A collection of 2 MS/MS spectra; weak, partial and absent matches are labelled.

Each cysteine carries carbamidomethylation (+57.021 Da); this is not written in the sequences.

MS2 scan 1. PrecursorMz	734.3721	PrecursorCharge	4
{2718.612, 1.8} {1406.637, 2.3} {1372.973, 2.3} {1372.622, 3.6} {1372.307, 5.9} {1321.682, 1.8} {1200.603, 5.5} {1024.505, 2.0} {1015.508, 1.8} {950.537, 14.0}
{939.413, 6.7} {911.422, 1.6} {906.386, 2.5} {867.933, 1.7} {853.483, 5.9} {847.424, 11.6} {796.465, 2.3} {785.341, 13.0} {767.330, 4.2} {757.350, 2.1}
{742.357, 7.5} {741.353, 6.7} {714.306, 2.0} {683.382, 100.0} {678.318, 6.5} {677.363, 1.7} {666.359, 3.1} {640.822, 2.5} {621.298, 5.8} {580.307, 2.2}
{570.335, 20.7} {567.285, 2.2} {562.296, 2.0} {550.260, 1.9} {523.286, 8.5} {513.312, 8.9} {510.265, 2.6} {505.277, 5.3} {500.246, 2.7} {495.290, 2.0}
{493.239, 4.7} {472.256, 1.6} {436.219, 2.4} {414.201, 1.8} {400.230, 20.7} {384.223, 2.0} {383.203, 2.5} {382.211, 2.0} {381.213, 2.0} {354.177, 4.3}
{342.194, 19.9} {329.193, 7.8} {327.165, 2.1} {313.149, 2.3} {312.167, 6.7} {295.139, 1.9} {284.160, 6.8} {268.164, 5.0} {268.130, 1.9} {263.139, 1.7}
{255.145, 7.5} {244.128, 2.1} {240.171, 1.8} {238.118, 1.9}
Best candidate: GPTGPIGPP(ox)GPAGQP(ox)GDKGEGGAPGLP(ox)GIAGPR
Probability: 0.70
Competing matches: another sequence or form, 0.30
Assigned peaks:
238.12: b3-H2O
244.13: internal DK
255.15: y2-NH3
268.13: internal GPP(ox)
268.16: internal GPI
284.16: internal GLP(ox)
295.14: b4-H2O
312.17: y3-NH3
313.15: b4
329.19: y3
342.19: y7++
354.18: internal PAGQ
381.21: internal IGPP(ox)
383.20: y4-NH3
400.23: y4
436.22: internal PP(ox)GPA
493.24: internal PP(ox)GPAG
495.29: a6
505.28: b6-H2O
513.31: y5
523.29: b6
562.30: b7-H2O
570.34: y6
580.31: b7
666.36: y7-NH3
677.36: b8
683.38: y7
796.47: y8
847.42: b10
853.48: y9
867.93: y19++
950.54: y10
1015.51: b12
1200.60: b14
1321.68: y15

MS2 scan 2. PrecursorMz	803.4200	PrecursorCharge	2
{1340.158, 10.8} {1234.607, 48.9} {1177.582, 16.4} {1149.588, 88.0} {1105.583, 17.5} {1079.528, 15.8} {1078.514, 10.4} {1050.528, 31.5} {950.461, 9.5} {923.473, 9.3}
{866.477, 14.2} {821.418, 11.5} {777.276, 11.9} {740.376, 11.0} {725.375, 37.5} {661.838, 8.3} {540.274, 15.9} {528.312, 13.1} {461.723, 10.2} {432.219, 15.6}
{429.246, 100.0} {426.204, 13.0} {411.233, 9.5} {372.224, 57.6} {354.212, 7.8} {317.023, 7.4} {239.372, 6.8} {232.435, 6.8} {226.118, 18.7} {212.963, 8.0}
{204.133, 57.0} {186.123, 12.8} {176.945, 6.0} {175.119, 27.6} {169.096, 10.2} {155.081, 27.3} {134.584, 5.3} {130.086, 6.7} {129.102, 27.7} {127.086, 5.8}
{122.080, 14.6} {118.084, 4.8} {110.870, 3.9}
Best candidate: AGERGVP(ox)GPP(ox)GAVGPAGK
Probability: 0.35
Competing matches: another sequence or form, 0.65
Assigned peaks:
127.09: internal GP-CO
129.10: y1-H2O
130.09: y1-NH3
155.08: internal GP
169.10: internal PA
186.12: y2-H2O
204.13: y2
226.12: internal GPA
354.21: y4-H2O
372.22: y4
429.25: y5
528.31: y6
740.38: b8
866.48: y10
950.46: b10
1050.53: a12
1078.51: b12
1149.59: a13
1177.58: b13
1234.61: b14

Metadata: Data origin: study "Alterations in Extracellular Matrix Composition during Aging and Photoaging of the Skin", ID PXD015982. The specimen is from Homo sapiens. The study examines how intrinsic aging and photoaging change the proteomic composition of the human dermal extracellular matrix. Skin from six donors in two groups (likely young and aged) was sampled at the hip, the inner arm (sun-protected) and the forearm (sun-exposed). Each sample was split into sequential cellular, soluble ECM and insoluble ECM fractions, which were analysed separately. Protein cleavage by trypsin. The instrument was LTQ Orbitrap Velos, and the fragmentation method was HCD.